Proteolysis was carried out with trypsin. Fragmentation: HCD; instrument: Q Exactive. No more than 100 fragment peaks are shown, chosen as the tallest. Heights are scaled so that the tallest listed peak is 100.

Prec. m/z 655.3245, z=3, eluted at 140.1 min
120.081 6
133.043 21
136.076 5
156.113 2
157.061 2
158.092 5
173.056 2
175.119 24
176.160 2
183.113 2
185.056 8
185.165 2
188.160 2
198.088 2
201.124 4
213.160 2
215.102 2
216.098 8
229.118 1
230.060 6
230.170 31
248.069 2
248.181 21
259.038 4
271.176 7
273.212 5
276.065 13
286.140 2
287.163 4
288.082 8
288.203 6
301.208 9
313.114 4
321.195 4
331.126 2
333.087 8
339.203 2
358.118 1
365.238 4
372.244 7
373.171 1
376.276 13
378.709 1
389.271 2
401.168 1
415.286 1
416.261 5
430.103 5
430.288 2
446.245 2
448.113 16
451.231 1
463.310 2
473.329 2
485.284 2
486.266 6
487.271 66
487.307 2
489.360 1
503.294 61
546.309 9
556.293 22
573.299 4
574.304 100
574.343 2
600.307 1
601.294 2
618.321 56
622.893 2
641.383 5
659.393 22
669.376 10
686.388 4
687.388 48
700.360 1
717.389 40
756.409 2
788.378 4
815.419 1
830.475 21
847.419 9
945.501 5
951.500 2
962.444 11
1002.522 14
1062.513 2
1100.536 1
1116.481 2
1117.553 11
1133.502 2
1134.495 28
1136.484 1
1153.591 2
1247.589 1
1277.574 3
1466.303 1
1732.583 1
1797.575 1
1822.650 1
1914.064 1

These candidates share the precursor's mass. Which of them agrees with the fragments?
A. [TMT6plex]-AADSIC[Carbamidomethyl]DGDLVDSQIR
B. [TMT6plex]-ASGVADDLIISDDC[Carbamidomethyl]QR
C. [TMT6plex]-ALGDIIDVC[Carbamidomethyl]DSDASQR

[TMT6plex]-AADSIC[Carbamidomethyl]DGDLVDSQIR, option A.

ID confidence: very high
Assigned peaks: 133.043: C(cam) immonium, 158.092: y1-17, 173.056: int(DG), 175.119: y1, 183.113: int(SI-18), 185.165: int(LV-28), 198.088: int(SQ-18), 201.124: int(SI), 213.160: int(LV), 215.102: int(VD), 216.098: int(SQ), 229.118: int(DL), 230.170: cleaved tag, 248.069: int(C[Carbamidomethyl]D-28), 271.176: y2-17, 273.212: a1, 276.065: int(C[Carbamidomethyl]D), 286.140: int(GDL), 288.082: int(DGD), 288.203: y2, 301.208: b1, 313.114: int(DSQ-18), 331.126: int(DSQ), 333.087: int(C[Carbamidomethyl]DG), 372.244: b2, 401.168: int(DGDL), 416.261: y3, 448.113: int(C[Carbamidomethyl]DGD), 485.284: y4-18, 486.266: y4-17, 487.271: b3, 503.294: y4, 546.309: a4, 556.293: b4-18, 574.304: b4, 600.307: y5-18, 601.294: y5-17, 618.321: y5, 659.393: a5, 669.376: b5-18, 687.388: b5, 700.360: y6-17, 717.389: y6, 830.475: y7, 847.419: b6, 945.501: y8, 962.444: b7, 1002.522: y9, 1116.481: b9-18, 1117.553: y10, 1134.495: b9, 1247.589: b10, 1277.574: y11